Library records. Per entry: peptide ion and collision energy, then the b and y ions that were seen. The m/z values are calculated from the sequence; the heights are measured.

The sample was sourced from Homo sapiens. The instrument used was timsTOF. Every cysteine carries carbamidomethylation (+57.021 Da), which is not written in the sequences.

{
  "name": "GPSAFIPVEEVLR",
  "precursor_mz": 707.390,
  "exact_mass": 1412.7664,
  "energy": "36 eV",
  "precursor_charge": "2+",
  "peaks": [[460.219,187,"b5"],[573.303,262,"b6"],[645.357,306,"y5"],[744.425,562,"y6"],[841.478,999,"y7"],[954.562,618,"y8"],[1101.630,300,"y9"],[1259.699,412,"y11"]]
}

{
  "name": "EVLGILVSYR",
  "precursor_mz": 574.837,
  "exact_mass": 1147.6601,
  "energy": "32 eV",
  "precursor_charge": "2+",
  "peaks": [[399.224,440,"b4"],[425.214,235,"y3"],[524.283,284,"y4"],[637.367,524,"y5"],[750.451,160,"y6"],[807.472,999,"y7"],[920.556,320,"y8"]]
}

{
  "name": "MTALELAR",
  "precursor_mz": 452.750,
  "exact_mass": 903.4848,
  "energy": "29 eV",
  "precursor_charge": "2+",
  "peaks": [[488.283,999,"y4"],[546.259,856,"b5"],[601.367,843,"y5"],[659.343,908,"b6"],[672.404,415,"y6"],[773.452,661,"y7"]]
}

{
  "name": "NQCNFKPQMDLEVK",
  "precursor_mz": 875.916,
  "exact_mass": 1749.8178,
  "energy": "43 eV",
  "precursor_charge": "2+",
  "peaks": [[403.139,999,"b3"],[488.308,707,"y4"],[603.335,876,"y5"],[664.251,550,"b5"],[792.346,808,"b6"],[862.434,595,"y7"],[959.487,707,"y8"],[1505.651,348,"b12"]]
}

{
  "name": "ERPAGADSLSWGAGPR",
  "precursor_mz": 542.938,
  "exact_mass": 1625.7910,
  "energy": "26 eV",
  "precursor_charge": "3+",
  "peaks": [[365.685,518,"y7^2"],[400.230,859,"y4"],[457.252,999,"y5"],[582.299,525,"b6"],[643.331,326,"y6"],[697.326,407,"b7"],[730.363,555,"y7"],[784.358,200,"b8"],[843.447,207,"y8"],[897.442,222,"b9"],[984.474,400,"b10"],[1045.506,207,"y10"]]
}

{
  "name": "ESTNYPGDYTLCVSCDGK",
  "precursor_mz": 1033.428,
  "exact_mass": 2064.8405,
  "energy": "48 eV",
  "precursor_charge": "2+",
  "peaks": [[318.130,330,"b3"],[319.161,275,"y3"],[432.173,315,"b4"],[479.192,330,"y4"],[566.224,485,"y5"],[595.236,999,"b5"],[665.292,55,"y6"],[692.289,270,"b6"],[825.323,290,"y7"],[938.407,235,"y8"],[1039.455,110,"y9"],[1202.518,200,"y10"],[1471.619,145,"y13"]]
}